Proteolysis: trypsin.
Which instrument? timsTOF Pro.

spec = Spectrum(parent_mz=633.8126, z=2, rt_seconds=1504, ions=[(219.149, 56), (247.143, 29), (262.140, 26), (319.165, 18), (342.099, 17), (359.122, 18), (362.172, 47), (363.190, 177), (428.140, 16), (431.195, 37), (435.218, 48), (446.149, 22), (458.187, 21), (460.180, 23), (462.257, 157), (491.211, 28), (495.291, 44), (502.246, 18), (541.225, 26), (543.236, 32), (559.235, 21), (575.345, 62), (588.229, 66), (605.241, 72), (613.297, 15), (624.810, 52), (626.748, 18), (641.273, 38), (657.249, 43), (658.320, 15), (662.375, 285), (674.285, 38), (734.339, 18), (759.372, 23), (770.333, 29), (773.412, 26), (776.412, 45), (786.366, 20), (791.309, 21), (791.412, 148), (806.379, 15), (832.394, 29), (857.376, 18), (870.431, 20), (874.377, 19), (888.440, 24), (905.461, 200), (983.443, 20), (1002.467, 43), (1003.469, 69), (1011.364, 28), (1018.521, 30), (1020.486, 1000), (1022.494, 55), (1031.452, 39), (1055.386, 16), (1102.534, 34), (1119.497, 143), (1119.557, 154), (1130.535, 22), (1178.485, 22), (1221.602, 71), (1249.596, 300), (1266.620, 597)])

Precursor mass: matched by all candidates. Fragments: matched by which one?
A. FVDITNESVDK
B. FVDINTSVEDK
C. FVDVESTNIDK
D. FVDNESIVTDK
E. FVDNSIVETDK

Pick D, FVDNESIVTDK. Number of matched b and y ions: 6 for A, 6 for B, 7 for C, 11 for D and 8 for E.

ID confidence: 99%
Assigned peaks:
ion	m/z
y9	1020.486
p	1266.620
y6	662.375
y8	905.461
y3	363.190
y4	462.257
y10	1119.557
y7	791.412
y9-17	1003.469
b5-17	588.229
y5	575.345
a2	219.149
p-18^2	624.810
b3	362.172
y9-18	1002.467
b6-18	674.285
y10-17	1102.534
b2	247.143
y2	262.140
y7-18	773.412
y8-17	888.440
int. VDNE	458.187
int. DNE	359.122